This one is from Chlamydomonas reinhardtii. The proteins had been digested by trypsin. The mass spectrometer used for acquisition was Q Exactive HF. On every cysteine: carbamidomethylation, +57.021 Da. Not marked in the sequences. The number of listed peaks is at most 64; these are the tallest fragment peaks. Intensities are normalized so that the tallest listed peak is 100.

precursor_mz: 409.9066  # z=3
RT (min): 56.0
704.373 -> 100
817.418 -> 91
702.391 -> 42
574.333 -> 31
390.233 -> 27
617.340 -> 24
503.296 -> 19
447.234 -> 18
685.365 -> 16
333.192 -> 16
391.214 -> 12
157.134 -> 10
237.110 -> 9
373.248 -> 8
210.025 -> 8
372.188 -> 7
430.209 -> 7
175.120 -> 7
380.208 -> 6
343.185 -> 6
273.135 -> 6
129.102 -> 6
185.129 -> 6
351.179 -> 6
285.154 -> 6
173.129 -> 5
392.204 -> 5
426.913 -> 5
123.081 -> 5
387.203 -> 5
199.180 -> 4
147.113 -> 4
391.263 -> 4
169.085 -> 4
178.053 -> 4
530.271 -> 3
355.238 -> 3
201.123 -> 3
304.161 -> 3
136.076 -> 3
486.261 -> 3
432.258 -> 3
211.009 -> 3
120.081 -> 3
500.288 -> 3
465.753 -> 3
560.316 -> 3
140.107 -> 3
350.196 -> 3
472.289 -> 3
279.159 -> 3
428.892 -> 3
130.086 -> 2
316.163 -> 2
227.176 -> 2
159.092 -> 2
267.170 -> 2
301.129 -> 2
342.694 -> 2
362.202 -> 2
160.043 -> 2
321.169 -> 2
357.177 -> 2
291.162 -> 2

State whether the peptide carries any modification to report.
None.

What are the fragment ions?
y1 +R at 175.12, y2 +E at 304.16, y3 +K at 432.26, y4 +A at 503.30, y5 +A at 574.33, y6 +Q at 702.39, y7 +D at 817.42, y8++ +L at 465.75, b2 +LA at 185.13, y5-NH3++ at 279.16, y6-NH3 at 685.37, y6-H2O++ at 342.69, y6-NH3++ at 343.19, a2 at 157.13, internal LDQ at 357.18

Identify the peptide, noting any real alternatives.
LAILDQAAKER
Confidence in the match: 0.99